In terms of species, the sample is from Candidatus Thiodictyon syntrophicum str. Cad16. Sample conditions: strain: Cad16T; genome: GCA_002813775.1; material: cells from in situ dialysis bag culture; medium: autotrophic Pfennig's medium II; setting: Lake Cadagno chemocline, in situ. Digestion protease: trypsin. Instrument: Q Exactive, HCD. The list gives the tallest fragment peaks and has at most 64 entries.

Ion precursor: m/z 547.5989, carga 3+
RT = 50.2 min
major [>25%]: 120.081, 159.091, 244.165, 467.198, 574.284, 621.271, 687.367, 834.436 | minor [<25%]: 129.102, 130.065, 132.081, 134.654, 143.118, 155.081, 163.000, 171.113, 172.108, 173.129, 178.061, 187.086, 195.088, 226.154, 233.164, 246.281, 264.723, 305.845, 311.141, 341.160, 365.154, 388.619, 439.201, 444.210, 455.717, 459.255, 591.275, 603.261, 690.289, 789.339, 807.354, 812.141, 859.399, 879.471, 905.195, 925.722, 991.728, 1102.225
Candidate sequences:
#1 GHGNTPGWFLDNTPK (99%)
Molecular formula: C74H105N21O22
Precursor error: +0.3 ppm
Intensity explained: 75%
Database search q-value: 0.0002
Source protein: Transketolase (THSYN_04815, A0A2K8U430)
Residues: 195-209
Protein's organism: Candidatus Thiodictyon
Precursor neutral mass: 1639.775 Da
Labelled peaks: y2 (244.165); y4 (459.255); y5 (574.284); y6 (687.367); y7 (834.436); b2 (195.088); b5 (467.198); b7 (621.271); b7 2+ (311.141); b8 (807.354); y1-H2O (129.102); y2-H2O (226.154); b7-H2O (603.261); b8-H2O (789.339); int. PG (155.081); int. PGW (341.160); int. LDNT (444.210); immonium F (120.081); immonium W (159.091)